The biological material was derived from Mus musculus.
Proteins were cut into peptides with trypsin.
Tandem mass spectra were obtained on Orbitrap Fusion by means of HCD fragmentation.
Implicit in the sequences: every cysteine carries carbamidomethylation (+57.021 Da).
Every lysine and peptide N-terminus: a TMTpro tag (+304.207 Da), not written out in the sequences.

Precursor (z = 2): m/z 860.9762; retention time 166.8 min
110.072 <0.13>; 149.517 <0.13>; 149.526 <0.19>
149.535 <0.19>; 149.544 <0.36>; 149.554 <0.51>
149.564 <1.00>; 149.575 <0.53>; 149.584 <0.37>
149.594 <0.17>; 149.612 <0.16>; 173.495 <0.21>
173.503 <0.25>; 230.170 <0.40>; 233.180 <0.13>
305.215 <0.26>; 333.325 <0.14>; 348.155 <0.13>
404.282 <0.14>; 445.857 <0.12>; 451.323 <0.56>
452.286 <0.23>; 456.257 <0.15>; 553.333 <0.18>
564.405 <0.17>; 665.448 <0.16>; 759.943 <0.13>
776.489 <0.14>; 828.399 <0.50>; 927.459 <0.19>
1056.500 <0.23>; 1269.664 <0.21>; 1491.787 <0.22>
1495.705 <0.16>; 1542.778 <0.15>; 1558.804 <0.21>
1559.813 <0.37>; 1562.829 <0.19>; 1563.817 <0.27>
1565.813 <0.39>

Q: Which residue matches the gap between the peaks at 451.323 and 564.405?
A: Here the gap is 113.082, a match for leucine or isoleucine (L/I) with its residue mass of 113.084.

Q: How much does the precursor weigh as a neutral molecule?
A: That works out to 1719.938 Da: (m/z − 1.00728) × 2.

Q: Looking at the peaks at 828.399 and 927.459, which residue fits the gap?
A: Gap: 99.060 | Match: valine (V) | Residue mass: 99.068

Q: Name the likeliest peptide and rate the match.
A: FTCDVETLK
Confidence in the match: 99%

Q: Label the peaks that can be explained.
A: 451.323 is y1; 828.399 is b4; 305.215 is tag ion; 452.286 is b1; 1056.500 is b6; 1269.664 is y8; 927.459 is b5; 553.333 is b2; 564.405 is y2; 665.448 is y3; 776.489 is y4-H2O

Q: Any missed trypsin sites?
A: No.